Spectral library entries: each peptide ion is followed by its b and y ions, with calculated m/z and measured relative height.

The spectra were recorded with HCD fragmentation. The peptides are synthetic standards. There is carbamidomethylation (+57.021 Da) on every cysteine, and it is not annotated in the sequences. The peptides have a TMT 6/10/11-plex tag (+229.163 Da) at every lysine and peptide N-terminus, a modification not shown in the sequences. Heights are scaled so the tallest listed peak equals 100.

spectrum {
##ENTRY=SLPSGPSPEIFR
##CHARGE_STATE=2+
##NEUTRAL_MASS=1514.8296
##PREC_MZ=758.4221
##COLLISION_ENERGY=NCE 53
m/z & RA & Ion \\
175.119 & 39 & y1 \\
317.202 & 100 & b1 \\
322.187 & 9 & y2 \\
430.286 & 38 & b2 \\
435.271 & 10 & y3 \\
527.339 & 2 & b3 \\
564.314 & 1 & y4 \\
614.371 & 9 & b4 \\
661.367 & 5 & y5 \\
671.393 & 16 & b5 \\
748.399 & 1 & y6 \\
845.452 & 2 & y7 \\
855.477 & 3 & b7 \\
989.505 & 2 & y9 \\
1086.558 & 1 & y10 \\
}

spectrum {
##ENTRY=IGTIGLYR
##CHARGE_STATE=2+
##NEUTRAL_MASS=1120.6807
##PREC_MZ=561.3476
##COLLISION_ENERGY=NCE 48
m/z & RA & Ion \\
175.119 & 100 & y1 \\
338.182 & 13 & y2 \\
343.254 & 28 & b1 \\
400.276 & 27 & b2 \\
451.266 & 6 & y3 \\
501.323 & 88 & b3 \\
508.288 & 12 & y4 \\
614.407 & 30 & b4 \\
621.372 & 9 & y5 \\
671.429 & 93 & b5 \\
722.420 & 3 & y6 \\
779.441 & 26 & y7 \\
784.513 & 8 & b6 \\
}

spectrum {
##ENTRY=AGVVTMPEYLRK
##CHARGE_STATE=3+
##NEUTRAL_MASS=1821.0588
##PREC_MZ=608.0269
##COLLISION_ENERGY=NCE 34
m/z & RA & Ion \\
266.692 & 2 & y2++ \\
301.207 & 31 & b1 \\
323.234 & 7 & y3++ \\
358.229 & 15 & b2 \\
376.276 & 42 & y1 \\
404.766 & 100 & y4++ \\
457.297 & 40 & b3 \\
517.813 & 29 & y6++ \\
532.377 & 3 & y2 \\
556.366 & 38 & b4 \\
583.334 & 13 & y7++ \\
633.858 & 23 & y8++ \\
645.461 & 2 & y3 \\
657.413 & 63 & b5 \\
683.392 & 28 & y9++ \\
723.902 & 15 & b11++ \\
732.926 & 70 & y10++ \\
761.437 & 50 & y11++ \\
788.454 & 38 & b6 \\
808.524 & 2 & y4 \\
1014.549 & 18 & b8 \\
1034.620 & 23 & y6 \\
1165.660 & 5 & y7 \\
1266.708 & 9 & y8 \\
1365.776 & 6 & y9 \\
}

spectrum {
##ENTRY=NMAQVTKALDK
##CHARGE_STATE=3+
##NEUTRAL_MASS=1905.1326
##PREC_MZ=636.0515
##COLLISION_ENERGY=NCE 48
m/z & RA & Ion \\
344.213 & 100 & b1 \\
376.276 & 87 & y1 \\
475.254 & 55 & b2 \\
491.303 & 17 & y2 \\
516.845 & 2 & y5++ \\
546.291 & 43 & b3 \\
567.368 & 2 & y6++ \\
604.387 & 12 & y3 \\
616.365 & 4 & b7++ \\
674.349 & 48 & b4 \\
675.424 & 13 & y4 \\
765.939 & 2 & b10++ \\
773.418 & 15 & b5 \\
781.971 & 1 & y10++ \\
874.465 & 7 & b6 \\
}

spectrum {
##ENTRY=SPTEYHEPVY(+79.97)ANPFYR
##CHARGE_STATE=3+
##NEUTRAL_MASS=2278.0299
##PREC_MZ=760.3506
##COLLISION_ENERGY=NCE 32
m/z & RA & Ion \\
175.119 & 13 & y1 \\
317.202 & 8 & b1 \\
338.182 & 7 & y2 \\
472.737 & 76 & b6++ \\
485.251 & 2 & y3 \\
515.303 & 2 & b3 \\
537.259 & 100 & b7++ \\
555.244 & 3 & y8++ \\
582.303 & 20 & y4 \\
585.785 & 12 & b8++ \\
603.771 & 75 & y9++ \\
635.319 & 8 & b9++ \\
644.345 & 45 & b4 \\
696.346 & 9 & y5 \\
736.822 & 7 & y11++ \\
756.834 & 6 & b10++ \\
767.383 & 10 & y6 \\
792.353 & 4 & b11++ \\
807.409 & 77 & b5 \\
818.353 & 6 & y12++ \\
849.374 & 10 & b12++ \\
897.901 & 2 & b13++ \\
944.468 & 13 & b6 \\
1010.413 & 14 & y7 \\
1073.510 & 18 & b7 \\
1109.482 & 5 & y8 \\
1206.534 & 78 & y9 \\
1335.577 & 5 & y10 \\
}

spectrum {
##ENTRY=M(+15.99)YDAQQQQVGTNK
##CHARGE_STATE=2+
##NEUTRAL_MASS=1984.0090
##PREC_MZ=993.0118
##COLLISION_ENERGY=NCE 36
m/z & RA & Ion \\
376.276 & 35 & y1 \\
377.206 & 18 & b1 \\
490.319 & 31 & y2 \\
648.388 & 100 & y4 \\
655.296 & 25 & b3 \\
747.456 & 35 & y5 \\
854.392 & 6 & b5 \\
875.515 & 27 & y6 \\
1003.573 & 24 & y7 \\
1110.509 & 6 & b7 \\
1131.632 & 29 & y8 \\
1238.567 & 6 & b8 \\
1259.691 & 16 & y9 \\
1330.728 & 51 & y10 \\
1337.636 & 4 & b9 \\
1445.755 & 14 & y11 \\
1608.818 & 8 & y12 \\
}

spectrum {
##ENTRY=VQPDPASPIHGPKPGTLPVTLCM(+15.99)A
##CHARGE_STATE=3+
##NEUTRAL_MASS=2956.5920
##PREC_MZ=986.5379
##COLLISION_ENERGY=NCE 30
m/z & RA & Ion \\
237.090 & 60 & y2 \\
397.121 & 100 & y3 \\
510.205 & 10 & y4 \\
611.253 & 20 & y5 \\
636.351 & 30 & b10++ \\
664.862 & 20 & b11++ \\
807.374 & 40 & y7 \\
892.017 & 50 & b13++ \\
912.489 & 20 & y15++ \\
920.458 & 10 & y8 \\
924.499 & 60 & b7 \\
1017.557 & 20 & y17++ \\
1019.578 & 20 & b16++ \\
1076.120 & 90 & b17++ \\
1134.636 & 30 & b9 \\
1174.181 & 40 & b19++ \\
1224.704 & 30 & b20++ \\
1271.695 & 20 & b10 \\
1281.246 & 40 & b21++ \\
}